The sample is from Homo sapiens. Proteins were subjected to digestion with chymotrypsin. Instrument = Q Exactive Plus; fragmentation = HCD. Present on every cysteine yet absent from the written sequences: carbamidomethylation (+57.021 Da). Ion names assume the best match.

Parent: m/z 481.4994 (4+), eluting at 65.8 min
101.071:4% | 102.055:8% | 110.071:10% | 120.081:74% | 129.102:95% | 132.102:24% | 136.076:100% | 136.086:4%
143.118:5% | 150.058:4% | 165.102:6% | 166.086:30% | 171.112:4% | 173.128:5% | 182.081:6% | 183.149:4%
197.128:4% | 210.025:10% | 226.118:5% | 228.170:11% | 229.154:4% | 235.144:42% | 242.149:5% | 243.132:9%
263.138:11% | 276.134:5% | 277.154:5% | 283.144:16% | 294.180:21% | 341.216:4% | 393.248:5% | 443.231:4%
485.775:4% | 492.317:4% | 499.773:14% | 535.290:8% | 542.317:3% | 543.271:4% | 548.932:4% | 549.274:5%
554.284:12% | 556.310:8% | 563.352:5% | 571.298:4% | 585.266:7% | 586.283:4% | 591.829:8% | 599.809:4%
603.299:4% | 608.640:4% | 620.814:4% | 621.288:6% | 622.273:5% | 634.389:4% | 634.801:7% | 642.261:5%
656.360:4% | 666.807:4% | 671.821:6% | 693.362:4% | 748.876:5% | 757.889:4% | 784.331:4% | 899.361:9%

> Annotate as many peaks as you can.
y1+ 166.09 | y2+ 294.18 | y3+ 393.25 | y3++ 197.13 | y4+ 492.32 | y5+ 563.35 | y6+ 634.39 | y13++ 693.36 | y15+++ 554.28 | y16+++ 608.64 | b2+ 263.14 | y2-NH3+ 277.15 | y14-NH3++ 748.88 | a2+ 235.14 | AV-CO internal 143.12 | AV internal 171.11 | VK internal 228.17 | AAV internal 242.15 | FQ internal 276.13 | AAVV internal 341.22 | imm(Q) 101.07 | imm(H) 110.07 | imm(F) 120.08 | imm(Y) 136.08

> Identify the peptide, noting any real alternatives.
- VYFQNHDAADKAAVVKF 99%